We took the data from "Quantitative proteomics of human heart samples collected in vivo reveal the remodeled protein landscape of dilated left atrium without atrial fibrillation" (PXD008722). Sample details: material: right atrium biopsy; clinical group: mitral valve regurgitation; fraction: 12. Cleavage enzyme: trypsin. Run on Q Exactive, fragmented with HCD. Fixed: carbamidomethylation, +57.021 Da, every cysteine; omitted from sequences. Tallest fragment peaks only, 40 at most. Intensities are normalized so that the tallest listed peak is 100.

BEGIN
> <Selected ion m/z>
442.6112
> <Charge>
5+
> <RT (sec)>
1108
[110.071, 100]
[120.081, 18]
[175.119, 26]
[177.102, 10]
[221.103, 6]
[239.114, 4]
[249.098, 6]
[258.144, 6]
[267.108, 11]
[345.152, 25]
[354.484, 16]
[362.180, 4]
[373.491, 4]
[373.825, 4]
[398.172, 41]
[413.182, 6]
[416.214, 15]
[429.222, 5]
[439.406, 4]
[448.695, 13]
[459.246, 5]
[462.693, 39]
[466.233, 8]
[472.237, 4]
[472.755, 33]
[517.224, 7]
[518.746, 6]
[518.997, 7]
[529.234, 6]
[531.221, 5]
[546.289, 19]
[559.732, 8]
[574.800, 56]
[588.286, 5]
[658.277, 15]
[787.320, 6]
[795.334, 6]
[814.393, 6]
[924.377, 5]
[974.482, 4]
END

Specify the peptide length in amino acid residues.
Number of residues: 17.

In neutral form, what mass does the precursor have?
First m/z − 1.00728, then × 5: 2208.020 Da.

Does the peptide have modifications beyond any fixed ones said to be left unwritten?
None.

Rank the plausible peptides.
1. HEERQDEHGFISREFHR | very high, 99%

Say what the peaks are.
175.119  y1 +R
459.246  y3 +FH
588.286  y4 +E
416.214  y6^2 +SR
472.755  y7^2 +I
546.289  y8^2 +F
574.800  y9^2 +G
429.222  y10^3 +H
472.237  y11^3 +E
267.108  b2 +HE
795.334  b6
398.172  b6^2
924.377  b7 +E
462.693  b7^2
531.221  b8^2 +H
354.484  b8^3
559.732  b9^2 +G
373.491  b9^3
814.393  y6-17
249.098  b2-18
239.114  a2
529.234  int(ERQD)
110.071  imm H
120.081  imm F
373.825  b9^3 13C

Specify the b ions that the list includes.
b2, b6, b7, b8 and b9.